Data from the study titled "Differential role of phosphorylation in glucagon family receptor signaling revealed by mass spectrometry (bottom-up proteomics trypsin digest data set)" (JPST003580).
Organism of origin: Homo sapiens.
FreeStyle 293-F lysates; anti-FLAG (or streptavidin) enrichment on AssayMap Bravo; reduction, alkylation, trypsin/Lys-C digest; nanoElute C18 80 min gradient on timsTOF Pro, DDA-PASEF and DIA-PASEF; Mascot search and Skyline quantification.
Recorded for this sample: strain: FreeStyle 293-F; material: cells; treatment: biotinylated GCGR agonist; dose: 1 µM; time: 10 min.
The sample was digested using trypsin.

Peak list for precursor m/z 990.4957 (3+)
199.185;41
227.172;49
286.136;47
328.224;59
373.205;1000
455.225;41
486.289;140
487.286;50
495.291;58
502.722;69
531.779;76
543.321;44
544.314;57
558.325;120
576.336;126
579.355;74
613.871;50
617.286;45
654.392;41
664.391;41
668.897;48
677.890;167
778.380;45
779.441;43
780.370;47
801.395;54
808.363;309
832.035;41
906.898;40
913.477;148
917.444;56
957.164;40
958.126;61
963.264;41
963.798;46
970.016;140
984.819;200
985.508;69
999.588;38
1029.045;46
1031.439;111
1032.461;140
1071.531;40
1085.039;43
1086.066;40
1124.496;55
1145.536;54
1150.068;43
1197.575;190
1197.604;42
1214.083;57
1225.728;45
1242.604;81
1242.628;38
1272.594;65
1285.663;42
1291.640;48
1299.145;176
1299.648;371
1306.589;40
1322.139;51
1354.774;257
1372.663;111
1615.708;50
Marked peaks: y3 at 373.205, y4 at 486.289, y5 at 543.321, y7 at 801.395, y9 at 1031.439, y11 at 1272.594, y14 at 1615.708, y14^2+ at 808.363, y21^2+ at 1197.575, b2 at 227.172, b3 at 328.224, b5 at 576.336, b11 at 1225.728, b12 at 1354.774, b12^2+ at 677.890, b16^2+ at 913.477, b17^2+ at 970.016, b19^2+ at 1085.039, b21^2+ at 1214.083, b22^2+ at 1242.604, b23^2+ at 1299.145, b5-H2O at 558.325, b12-H2O^2+ at 668.897, precursor-NH3^3+ at 984.819, b23^2+ isotope at 1299.648
Peptide candidates:
  LLTTFPRPVTVEPMDQLDDEEGLPEK | 90%
Molecular formula: C131H209N31O45S
Monoisotopic mass: 2968.4740 Da
Cleavages seen: 12 of 25
From protein: Non-POU domain-containing octamer-binding protein (NONO, Q15233)
Termini: one end was not made by the enzyme